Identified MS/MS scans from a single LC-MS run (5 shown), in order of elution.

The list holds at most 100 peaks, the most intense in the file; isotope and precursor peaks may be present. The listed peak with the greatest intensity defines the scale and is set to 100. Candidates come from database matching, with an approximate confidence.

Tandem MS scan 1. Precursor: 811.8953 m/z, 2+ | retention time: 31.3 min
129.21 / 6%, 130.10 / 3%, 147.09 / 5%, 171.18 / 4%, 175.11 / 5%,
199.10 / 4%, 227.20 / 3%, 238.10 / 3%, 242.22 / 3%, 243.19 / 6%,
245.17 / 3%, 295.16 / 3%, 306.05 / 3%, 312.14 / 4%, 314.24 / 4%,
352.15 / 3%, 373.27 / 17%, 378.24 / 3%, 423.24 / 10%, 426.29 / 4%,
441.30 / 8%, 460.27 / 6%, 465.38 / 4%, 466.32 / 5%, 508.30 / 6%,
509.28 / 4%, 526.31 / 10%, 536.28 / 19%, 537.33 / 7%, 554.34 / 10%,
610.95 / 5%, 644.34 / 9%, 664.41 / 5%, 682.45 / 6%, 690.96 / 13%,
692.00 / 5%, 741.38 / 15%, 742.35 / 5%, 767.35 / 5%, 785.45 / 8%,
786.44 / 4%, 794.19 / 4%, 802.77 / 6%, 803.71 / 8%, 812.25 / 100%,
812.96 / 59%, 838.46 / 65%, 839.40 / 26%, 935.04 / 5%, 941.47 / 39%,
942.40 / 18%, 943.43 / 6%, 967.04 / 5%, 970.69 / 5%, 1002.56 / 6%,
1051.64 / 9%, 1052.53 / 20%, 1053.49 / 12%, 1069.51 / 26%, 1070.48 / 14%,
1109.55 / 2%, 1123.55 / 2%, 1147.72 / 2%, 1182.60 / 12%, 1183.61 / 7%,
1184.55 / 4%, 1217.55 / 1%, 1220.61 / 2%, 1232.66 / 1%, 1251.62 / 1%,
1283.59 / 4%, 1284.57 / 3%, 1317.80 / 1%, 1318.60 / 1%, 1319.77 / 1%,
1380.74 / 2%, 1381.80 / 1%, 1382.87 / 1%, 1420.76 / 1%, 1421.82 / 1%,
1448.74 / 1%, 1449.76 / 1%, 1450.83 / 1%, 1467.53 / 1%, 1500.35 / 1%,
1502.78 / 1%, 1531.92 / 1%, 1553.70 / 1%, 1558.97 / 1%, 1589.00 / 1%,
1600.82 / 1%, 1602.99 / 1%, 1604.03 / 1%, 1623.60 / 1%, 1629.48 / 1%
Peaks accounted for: y1 +K at 147.09, y3 +PE at 373.27, y4 +S at 460.27, y6 +PS at 644.34, y7 +P at 741.38, y8 +P at 838.46, y9 +C at 941.47, y10 +Q at 1069.51, y11 +L at 1182.60, y12 +T at 1283.59, y13 +P at 1380.74, y13 2+ at 690.96, b4 at 243.19, b6 +PT at 441.30, b7 +L at 554.34, b8 +Q at 682.45, b9 +C at 785.45, y10-NH3 at 1052.53, b6-H2O at 423.24, b7-H2O at 536.28, b8-H2O at 664.41, b9-H2O at 767.35, a5 at 312.14, a7 at 526.31, precursor-H2O 2+ at 802.77, y7 iso1 at 742.35, b9 iso1 at 786.44, y8 iso1 at 839.40, y9 iso1 at 942.40, y10-NH3 iso1 at 1053.49, y10 iso1 at 1070.48, y11 iso1 at 1183.61, y12 iso1 at 1284.57, y13 iso1 at 1381.80
Rank 1: AGGGPTLQCPPPSSPEK, 90%

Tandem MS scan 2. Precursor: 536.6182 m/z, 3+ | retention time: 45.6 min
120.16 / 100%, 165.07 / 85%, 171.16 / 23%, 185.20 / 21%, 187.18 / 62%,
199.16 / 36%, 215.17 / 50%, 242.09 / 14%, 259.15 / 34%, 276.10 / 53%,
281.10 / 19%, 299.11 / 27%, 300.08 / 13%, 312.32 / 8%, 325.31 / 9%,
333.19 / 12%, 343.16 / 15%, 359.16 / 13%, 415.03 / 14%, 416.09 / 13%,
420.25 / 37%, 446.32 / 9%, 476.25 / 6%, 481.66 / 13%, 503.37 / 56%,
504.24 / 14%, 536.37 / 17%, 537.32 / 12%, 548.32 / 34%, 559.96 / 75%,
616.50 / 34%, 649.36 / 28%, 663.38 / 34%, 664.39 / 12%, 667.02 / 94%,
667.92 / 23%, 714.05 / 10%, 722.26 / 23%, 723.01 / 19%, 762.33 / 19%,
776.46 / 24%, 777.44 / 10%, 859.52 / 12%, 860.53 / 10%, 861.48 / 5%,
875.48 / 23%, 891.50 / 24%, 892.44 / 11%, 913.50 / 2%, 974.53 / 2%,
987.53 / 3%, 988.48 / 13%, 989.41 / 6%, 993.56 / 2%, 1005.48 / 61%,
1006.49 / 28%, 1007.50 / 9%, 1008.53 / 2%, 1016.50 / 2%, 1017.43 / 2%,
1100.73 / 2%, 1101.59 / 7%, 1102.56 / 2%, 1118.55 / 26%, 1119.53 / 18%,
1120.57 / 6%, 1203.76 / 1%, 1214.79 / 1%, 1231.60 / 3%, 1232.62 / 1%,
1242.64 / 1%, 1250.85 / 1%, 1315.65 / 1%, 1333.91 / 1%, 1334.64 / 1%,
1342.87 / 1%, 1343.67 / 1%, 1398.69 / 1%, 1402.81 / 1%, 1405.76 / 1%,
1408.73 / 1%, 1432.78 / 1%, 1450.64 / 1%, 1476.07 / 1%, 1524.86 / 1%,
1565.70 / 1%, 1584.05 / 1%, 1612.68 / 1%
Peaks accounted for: y3 +TGR at 333.19, y4 +S at 420.25, y5 +K at 548.32, y6 +D at 663.38, y7 +L at 776.46, y8 +D at 891.50, y8 2+ at 446.32, y9 +N at 1005.48, y9 2+ at 503.37, y10 +I at 1118.55, y10 2+ at 559.96, y11 +L at 1231.60, y11 2+ at 616.50, y12 2+ +T at 667.02, b2 +FQ at 276.10, y2-NH3 at 215.17, y9-H2O at 987.53, y9-NH3 at 988.48, y10-NH3 at 1101.59, b2-NH3 at 259.15, b3-H2O at 359.16, imm. F at 120.16, y6 iso1 at 664.39, y7 iso1 at 777.44, y8 iso1 at 892.44, y9-NH3 iso1 at 989.41, y9 iso1 at 1006.49, y10-NH3 iso1 at 1102.56, y10 iso1 at 1119.53, y11 iso1 at 1232.62
Rank 1: FQTLINDLDKSTGR, 99%

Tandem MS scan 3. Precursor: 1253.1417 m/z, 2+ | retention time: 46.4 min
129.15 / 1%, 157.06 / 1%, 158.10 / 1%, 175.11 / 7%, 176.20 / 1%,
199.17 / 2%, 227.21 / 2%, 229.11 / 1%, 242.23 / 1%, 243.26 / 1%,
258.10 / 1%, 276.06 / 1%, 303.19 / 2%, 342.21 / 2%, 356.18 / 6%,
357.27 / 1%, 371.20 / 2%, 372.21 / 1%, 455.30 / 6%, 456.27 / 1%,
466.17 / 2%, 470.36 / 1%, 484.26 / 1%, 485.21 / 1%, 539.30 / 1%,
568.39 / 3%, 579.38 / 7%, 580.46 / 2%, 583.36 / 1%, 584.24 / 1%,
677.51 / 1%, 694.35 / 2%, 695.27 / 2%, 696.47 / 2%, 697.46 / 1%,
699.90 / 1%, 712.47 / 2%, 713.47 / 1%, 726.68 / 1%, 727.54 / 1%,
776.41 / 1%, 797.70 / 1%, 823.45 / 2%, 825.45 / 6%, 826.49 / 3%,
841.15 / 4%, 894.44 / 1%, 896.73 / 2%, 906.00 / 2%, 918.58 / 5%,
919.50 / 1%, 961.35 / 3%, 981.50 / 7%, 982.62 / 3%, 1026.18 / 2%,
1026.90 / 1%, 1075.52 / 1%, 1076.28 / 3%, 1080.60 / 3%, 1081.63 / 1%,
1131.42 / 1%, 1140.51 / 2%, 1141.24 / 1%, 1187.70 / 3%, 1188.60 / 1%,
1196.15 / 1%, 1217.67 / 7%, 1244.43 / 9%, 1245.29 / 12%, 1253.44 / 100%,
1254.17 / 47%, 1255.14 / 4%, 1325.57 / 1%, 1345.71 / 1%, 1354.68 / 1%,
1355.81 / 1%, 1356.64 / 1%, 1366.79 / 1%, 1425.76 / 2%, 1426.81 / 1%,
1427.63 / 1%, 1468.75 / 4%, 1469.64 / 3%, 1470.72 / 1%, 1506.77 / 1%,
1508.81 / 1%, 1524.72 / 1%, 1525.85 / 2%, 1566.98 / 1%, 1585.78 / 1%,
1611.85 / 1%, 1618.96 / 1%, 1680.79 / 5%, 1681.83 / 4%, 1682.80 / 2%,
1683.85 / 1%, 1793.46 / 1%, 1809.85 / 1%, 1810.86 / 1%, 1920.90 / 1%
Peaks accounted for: y1 +R at 175.11, y8 at 918.58, y15 at 1680.79, y15 2+ at 841.15, y16 +E at 1809.85, b2 +EL at 243.26, b3 +Q at 371.20, b4 +V at 470.36, b5 +I at 583.36, b7 +LE at 825.45, y1-H2O at 157.06, b8-H2O at 894.44, b10-H2O at 1140.51, a11 at 1217.67, precursor-H2O 2+ at 1244.43, b3 iso1 at 372.21, b7 iso1 at 826.49, y8 iso1 at 919.50, y15 iso1 at 1681.83, y16 iso1 at 1810.86
Rank 1: ELQVILESM[+15.9949]VSLTQELCPVAMR, 85%

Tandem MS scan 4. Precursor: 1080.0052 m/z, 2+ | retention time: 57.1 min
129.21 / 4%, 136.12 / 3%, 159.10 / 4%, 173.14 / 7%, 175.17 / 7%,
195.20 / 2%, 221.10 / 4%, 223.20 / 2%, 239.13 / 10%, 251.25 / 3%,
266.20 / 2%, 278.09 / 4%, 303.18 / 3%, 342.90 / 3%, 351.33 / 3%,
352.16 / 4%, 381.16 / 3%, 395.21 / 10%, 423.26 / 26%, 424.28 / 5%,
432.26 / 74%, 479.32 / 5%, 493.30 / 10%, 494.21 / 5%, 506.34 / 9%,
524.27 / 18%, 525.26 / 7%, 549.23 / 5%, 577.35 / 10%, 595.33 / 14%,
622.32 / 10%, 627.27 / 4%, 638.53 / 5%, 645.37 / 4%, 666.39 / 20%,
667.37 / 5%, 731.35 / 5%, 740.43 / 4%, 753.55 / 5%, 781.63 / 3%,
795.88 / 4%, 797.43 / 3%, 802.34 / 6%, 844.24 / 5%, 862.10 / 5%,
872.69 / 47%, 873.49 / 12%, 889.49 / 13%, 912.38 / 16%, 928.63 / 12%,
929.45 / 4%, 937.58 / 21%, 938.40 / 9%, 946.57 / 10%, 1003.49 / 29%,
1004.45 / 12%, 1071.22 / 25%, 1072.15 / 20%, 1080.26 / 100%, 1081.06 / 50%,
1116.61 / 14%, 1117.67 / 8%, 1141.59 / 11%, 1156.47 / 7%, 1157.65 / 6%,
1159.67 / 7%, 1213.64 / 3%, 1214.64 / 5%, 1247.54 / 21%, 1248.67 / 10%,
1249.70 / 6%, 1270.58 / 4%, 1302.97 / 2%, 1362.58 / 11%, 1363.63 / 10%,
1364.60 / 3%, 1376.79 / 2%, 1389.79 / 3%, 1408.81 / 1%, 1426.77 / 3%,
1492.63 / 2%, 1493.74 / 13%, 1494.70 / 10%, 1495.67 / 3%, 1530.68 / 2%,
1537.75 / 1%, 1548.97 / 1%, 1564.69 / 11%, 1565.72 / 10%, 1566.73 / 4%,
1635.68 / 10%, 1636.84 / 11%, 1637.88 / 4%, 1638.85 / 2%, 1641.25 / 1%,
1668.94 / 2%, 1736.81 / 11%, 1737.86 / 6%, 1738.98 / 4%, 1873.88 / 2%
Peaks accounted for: y1 +R at 175.17, y2 +C at 278.09, y4 +SQ at 493.30, y5 +E at 622.32, y8 +PGI at 889.49, y9 +G at 946.57, y10 +G at 1003.49, y11 +L at 1116.61, y12 +M at 1247.54, y13 +D at 1362.58, y14 +M at 1493.74, y15 +A at 1564.69, y16 +A at 1635.68, y17 +T at 1736.81, y18 +H at 1873.88, y18 2+ at 937.58, b2 +TA at 173.14, b4 +IH at 423.26, b5 +T at 524.27, b6 +A at 595.33, b7 +A at 666.39, b8 +M at 797.43, b9 +D at 912.38, b11 +ML at 1156.47, b12 +G at 1213.64, b13 +G at 1270.58, b16 +PGI at 1537.75, y18-H2O 2+ at 928.63, b5-H2O at 506.34, b6-H2O at 577.35, a4 at 395.21, a7 at 638.53, precursor-H2O 2+ at 1071.22, b4 iso1 at 424.28, y4 iso1 at 494.21, b5 iso1 at 525.26, b7 iso1 at 667.37, y10 iso1 at 1004.45, y11 iso1 at 1117.67, b11 iso1 at 1157.65, y12 iso1 at 1248.67, y13 iso1 at 1363.63, y14 iso1 at 1494.70, y15 iso1 at 1565.72, y16 iso1 at 1636.84, y17 iso1 at 1737.86
Rank 1: TAIHTAAMDMLGGPGIESQCR, 90%

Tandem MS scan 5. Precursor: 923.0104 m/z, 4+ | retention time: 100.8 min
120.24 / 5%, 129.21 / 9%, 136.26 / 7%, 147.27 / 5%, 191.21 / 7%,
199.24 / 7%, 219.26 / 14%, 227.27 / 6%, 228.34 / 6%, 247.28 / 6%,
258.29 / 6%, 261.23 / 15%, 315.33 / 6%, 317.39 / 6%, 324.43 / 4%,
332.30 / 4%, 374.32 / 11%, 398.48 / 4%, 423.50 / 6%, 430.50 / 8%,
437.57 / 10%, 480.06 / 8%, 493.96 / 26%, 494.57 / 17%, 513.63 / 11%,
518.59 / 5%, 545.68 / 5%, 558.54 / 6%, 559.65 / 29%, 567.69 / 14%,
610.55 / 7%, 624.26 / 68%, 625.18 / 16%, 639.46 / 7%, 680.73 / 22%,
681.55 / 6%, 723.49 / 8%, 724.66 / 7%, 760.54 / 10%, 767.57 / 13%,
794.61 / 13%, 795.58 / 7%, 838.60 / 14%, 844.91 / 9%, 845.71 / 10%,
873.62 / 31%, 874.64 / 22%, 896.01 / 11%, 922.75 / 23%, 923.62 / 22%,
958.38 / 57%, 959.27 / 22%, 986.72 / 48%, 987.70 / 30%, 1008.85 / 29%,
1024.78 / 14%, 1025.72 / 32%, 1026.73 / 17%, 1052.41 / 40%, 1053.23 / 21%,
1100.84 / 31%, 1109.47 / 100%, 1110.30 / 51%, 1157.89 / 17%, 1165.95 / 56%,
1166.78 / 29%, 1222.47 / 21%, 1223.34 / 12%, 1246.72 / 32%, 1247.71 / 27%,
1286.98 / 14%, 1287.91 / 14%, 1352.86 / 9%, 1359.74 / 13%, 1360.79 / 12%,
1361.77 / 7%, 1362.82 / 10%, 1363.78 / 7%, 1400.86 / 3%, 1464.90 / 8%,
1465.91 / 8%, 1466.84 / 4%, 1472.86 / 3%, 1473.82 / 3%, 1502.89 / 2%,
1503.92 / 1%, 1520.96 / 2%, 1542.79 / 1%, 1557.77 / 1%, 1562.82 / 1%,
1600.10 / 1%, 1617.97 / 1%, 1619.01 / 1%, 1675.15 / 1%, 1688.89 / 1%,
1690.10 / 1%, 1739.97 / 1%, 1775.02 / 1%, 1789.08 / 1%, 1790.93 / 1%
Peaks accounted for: y1 +K at 147.27, y3 +AV at 317.39, y4 +L at 430.50, y10 at 1025.72, y10 2+ at 513.63, y14 at 1464.90, y16 2+ +SH at 844.91, y18 2+ +PE at 958.38, y19 2+ +T at 1008.85, y20 2+ +S at 1052.41, y21 2+ +N at 1109.47, y22 2+ +L at 1165.95, y23 2+ +L at 1222.47, y24 2+ +E at 1286.98, b5 2+ at 324.43, b6 +L at 760.54, b7 +L at 873.62, b7 2+ at 437.57, b8 +L at 986.72, b8 2+ at 493.96, b9 2+ +M at 559.65, b10 +E at 1246.72, b10 2+ at 624.26, b11 +L at 1359.74, b11 2+ at 680.73, b12 +L at 1472.86, b15 +NST at 1775.02, y1-H2O at 129.21, imm. Y at 136.26, b7 iso1 at 874.64, b8 iso1 at 987.70, y10 iso1 at 1026.73, b10 iso1 at 1247.71, b11 iso1 at 1360.79, y14 iso1 at 1465.91, b12 iso1 at 1473.82
Rank 1: VMRYPLLLMELLNSTPESHPDKVPLTNAVLAVK, 99%

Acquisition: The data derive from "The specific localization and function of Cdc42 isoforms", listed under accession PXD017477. Species: Homo sapiens. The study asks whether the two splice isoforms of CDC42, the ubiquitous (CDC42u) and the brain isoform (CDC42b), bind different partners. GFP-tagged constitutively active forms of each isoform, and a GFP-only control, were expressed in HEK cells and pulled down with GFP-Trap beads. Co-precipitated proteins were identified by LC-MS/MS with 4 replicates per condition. Experimental condition: strain: HEK; material: cell lysate; extract: GFP-Trap immunoprecipitation, on-bead trypsin/LysC digest; time: 2 days after transfection. Protease for the digest: trypsin. Run on Orbitrap Fusion, fragmented with HCD. Low-resolution MS/MS; allow 0.5 m/z on fragment masses.